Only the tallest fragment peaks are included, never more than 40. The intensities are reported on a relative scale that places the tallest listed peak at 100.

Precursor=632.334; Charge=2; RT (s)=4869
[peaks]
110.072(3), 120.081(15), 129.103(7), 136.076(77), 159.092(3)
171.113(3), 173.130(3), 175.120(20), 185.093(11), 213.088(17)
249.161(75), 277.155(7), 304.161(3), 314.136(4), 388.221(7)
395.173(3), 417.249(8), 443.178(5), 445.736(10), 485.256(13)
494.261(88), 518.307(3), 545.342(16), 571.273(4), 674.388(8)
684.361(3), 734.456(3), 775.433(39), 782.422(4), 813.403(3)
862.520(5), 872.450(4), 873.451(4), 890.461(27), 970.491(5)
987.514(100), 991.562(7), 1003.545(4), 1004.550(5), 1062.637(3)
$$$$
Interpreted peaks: 136.076 immonium Y; 175.120 y1; 185.093 internal PD-CO; 213.088 internal PD; 249.161 a2; 277.155 b2; 304.161 y2; 314.136 internal PDT; 388.221 y6²⁺; 417.249 y3; 443.178 internal PDTE; 445.736 y7²⁺; 485.256 y8-H2O²⁺; 494.261 y8²⁺; 545.342 y4; 571.273 internal PDTEK; 674.388 y5; 684.361 internal PDTEKL; 775.433 y6; 872.450 y7-H2O; 873.451 y7-H2O+i; 890.461 y7; 970.491 y8-NH3; 987.514 y8
Top hit: YIPDTEKLER
Chance of being right: 0.99
Alternative assignments: n/a
Share of listed intensity explained: 88%; Bonds covered: 8 of 9; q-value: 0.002; Protein match: Chlorophyll a-b binding protein, chloroplastic (LOC123189406, W5AY52); Precursor neutral mass: 1262.653 Da; Order not shown by the fragments: Y1-I2

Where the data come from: enzyme=trypsin. Spectra were acquired by HCD fragmentation.